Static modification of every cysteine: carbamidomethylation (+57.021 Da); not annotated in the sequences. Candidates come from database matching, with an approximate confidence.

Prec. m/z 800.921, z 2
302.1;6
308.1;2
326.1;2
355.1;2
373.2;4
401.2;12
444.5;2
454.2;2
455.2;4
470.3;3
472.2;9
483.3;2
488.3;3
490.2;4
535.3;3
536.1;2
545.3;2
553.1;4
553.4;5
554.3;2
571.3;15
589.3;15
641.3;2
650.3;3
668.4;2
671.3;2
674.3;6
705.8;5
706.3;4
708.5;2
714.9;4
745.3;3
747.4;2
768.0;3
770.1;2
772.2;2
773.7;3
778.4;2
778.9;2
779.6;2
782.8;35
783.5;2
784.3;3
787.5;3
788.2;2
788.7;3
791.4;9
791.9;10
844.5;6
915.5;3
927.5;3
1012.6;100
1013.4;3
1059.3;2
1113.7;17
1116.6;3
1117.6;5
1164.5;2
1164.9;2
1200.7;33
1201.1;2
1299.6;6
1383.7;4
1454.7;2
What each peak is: 302.1: b3 | 373.2: a4 | 401.2: b4 | 470.3: b5-H2O | 488.3: b5 | 571.3: b6-H2O | 589.3: b6 | 650.3: y13²⁺ | 668.4: b7-H2O | 674.3: y6 | 714.9: y14²⁺ | 787.5: y7 | 791.9: precursor-H2O²⁺ | 844.5: y8 | 915.5: y9 | 927.5: b10 | 1012.6: y10 | 1013.4: y10+i | 1113.7: y11 | 1200.7: y12 | 1383.7: b14 | 1454.7: b15
Peptide matches:
1) TAEVSTPAGIDDIIAK (almost certain, 99%)
Mods: none; Chemical formula: C69H117N17O26; Calculated monoisotopic mass: 1599.8356 Da; Matched intensity: 61%; Backbone bonds with an ion: 11 of 15; Protein match: Serine/threonine-protein phosphatase (AB1Y20_008821, A0AB34IUE2); Taxon: Prymnesium parvum; Observed mass: 1599.827 Da; Order not shown by the fragments: T1-A2, D11-I14

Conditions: Sampled organism(s): Prymnesium parvum. Sample conditions: strain: 12B1; material: lyophilized cell pellet; extract: tryptic peptides (urea/SDS lysate). The peptides come from proteins digested with trypsin. Fragmentation was carried out by CID, with Orbitrap Fusion as the instrument. Fragment m/z values are accurate only to about 0.5.